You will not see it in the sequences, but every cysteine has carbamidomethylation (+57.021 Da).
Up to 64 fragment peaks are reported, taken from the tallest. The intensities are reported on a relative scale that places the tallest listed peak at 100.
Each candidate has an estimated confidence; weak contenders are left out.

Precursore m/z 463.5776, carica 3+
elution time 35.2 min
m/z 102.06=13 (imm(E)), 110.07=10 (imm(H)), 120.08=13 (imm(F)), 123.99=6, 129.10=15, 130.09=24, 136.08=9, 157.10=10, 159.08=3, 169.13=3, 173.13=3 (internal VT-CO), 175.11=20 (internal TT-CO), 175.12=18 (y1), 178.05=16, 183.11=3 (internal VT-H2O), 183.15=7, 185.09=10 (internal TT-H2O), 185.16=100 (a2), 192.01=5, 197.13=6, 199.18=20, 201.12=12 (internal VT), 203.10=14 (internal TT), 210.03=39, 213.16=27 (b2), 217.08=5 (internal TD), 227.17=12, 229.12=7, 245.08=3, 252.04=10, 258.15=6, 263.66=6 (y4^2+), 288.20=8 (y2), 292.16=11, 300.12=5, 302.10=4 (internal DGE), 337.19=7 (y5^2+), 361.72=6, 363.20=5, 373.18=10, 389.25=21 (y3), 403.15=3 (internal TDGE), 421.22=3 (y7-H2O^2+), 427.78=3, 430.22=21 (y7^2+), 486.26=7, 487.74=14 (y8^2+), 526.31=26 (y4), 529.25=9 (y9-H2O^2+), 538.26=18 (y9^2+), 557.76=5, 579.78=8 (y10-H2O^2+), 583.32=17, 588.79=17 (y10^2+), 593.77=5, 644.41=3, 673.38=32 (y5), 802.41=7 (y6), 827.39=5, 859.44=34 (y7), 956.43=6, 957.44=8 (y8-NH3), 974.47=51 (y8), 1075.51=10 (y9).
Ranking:
* LVTTDGEFHTLR (very strong)
PTMs: none; Monoisotopic mass: 1387.7096 Da; Protein match: Kynureninase (RAM_35725, A0A9R0P3I3); Residues: 110-121; Taxon: Amycolatopsis mediterranei

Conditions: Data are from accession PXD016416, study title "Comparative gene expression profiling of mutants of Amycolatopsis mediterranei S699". Sampled organism(s): Amycolatopsis mediterranei S699. Cells lysed in SDS/DTT buffer with heat-freeze cycles and bead beating, acetone/TCA precipitation, trypsin digestion (in-solution or in-gel), nanoLC C18 reversed-phase with data-dependent MS/MS on an Orbitrap. Sample conditions: material: cells. The protease used was trypsin. Acquisition was done on Q Exactive.